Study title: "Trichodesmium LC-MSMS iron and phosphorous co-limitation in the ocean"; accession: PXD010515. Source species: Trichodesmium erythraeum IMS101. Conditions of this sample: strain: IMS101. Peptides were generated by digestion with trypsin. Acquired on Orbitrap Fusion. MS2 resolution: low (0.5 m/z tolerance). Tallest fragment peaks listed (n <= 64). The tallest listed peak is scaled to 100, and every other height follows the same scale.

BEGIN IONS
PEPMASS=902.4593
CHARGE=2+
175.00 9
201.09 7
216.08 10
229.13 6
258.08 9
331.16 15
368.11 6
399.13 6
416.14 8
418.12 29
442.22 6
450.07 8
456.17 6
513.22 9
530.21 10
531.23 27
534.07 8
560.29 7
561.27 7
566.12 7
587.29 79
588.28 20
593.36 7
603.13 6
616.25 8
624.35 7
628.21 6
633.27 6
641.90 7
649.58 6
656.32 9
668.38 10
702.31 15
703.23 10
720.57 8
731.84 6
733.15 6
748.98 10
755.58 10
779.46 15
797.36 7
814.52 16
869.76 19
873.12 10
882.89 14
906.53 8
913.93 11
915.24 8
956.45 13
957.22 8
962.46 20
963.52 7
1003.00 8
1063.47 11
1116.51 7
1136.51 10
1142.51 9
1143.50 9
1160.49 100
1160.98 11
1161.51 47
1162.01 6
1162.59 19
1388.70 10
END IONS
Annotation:
ion	m/z
y1 +R	175.00
y4 +LLE	530.21
y5 +G	587.29
y6 +N(+0.98)	702.31
y8 +PY	962.46
y9 +T	1063.47
y10 +P	1160.49
y12 +DI	1388.70
b2 +LS	201.09
b4 +SQ	416.14
b5 +D	531.23
y10-H2O	1142.51
y10-NH3	1143.50
b4-NH3	399.13
a6	616.25
b5-H2O or y4-NH3	513.22
y5 isotope	588.28
y8 isotope	963.52
Best match: LSSQDIPTPYN(+0.98)GLLER
Conf.: fairly high, 90%
Modifications: deamidation on N11
Calculated monoisotopic mass: 1802.9050 Da
Precursor error: -0.6 ppm
Cleavages seen: 10 of 15
Protein's organism: Trichodesmium erythraeum
Observed mass: 1802.904 Da
Order not shown by the fragments: L1-S2, S3-Q4, P9-Y10, L13-E15